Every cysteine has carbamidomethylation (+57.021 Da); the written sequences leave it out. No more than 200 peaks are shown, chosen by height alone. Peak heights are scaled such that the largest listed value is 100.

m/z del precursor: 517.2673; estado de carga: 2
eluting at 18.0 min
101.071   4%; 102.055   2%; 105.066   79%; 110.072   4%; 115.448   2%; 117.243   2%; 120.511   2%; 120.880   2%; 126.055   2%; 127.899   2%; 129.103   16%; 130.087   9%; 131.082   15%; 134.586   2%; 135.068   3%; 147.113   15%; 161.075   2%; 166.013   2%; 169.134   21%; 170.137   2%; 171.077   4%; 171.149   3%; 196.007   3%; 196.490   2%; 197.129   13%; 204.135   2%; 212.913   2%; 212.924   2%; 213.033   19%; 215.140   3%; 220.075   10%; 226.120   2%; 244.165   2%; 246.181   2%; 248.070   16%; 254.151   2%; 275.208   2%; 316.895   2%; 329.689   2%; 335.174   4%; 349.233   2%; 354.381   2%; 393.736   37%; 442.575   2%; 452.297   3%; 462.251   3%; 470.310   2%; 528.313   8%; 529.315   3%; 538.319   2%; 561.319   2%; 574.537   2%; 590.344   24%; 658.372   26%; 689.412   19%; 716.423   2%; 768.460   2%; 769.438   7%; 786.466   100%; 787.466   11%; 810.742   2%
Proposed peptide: SCPVVRMGK
Estimated confidence: 99%
Mods: only the fixed ones | Formula: C42H76N14O12S2 | Cleavages seen: 6 of 8 | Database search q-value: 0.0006 | Protein: ATP-binding cassette sub-family E member 1 (Abce1, P61222) | Location: 28-36 | Observed mass: 1032.520 Da
Peak annotations: y1-H2O = 129.103; y1-NH3 = 130.087; y1 = 147.113; int PV-CO = 169.134; int PV-CO 13C = 170.137; int PV = 197.129; y2 = 204.135; a2 = 220.075; b2 = 248.070; y3 = 335.174; y7++ = 393.736; int PVVR = 452.297; y5 = 590.344; y6 = 689.412; y7-NH3 = 769.438; y7 = 786.466; y7 13C = 787.466

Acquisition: Species: Mus musculus. Sample details: fraction: SAX fraction pH 11. Digestion protease: trypsin. Fragmented by HCD.